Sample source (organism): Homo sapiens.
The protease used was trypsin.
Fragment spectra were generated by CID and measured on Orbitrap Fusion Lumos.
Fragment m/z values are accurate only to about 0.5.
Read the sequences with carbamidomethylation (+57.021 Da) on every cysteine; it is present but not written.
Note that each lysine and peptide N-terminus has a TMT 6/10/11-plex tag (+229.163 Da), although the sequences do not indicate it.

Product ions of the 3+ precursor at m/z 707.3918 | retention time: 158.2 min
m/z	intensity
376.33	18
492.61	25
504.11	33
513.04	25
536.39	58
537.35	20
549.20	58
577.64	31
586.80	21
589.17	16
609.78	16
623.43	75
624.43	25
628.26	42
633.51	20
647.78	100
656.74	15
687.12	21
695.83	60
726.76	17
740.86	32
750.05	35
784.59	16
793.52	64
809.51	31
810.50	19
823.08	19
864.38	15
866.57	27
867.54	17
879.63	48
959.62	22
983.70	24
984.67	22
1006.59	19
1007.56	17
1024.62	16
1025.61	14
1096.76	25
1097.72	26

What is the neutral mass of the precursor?
The value is 2119.154 Da, the product of (m/z − 1.00728) and 3.

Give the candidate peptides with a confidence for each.
  VLINGAEGIGTGWSCK [99%]

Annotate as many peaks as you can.
y1+ = 376.33 | b8++ = 492.61 | y7++ = 513.04 | y2+ = 536.39 | y2+ M+1 = 537.35 | b9++ = 549.20 | b10++ = 577.64 | y3+ = 623.43 | y3+ M+1 = 624.43 | b11++ = 628.26 | b12++ = 656.74 | y12++ = 726.76 | y4+ = 809.51 | y4+ M+1 = 810.50 | y5+ = 866.57 | y5+ M+1 = 867.54 | b8+ = 983.70 | y7-H2O+ = 1006.59 | y7+ = 1024.62 | y7+ M+1 = 1025.61 | b9+ = 1096.76

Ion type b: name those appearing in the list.
b8, b9, b10, b11 and b12.

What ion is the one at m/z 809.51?
The ion y4+ accounts for m/z 809.51: the last 4 residues (WSCK), charge 1+.

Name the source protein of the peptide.
DNA topoisomerase 2-alpha (TOP2A, P11388), residues 848 to 863.

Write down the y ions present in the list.
y1, y2, y3, y4, y5, y7 and y12.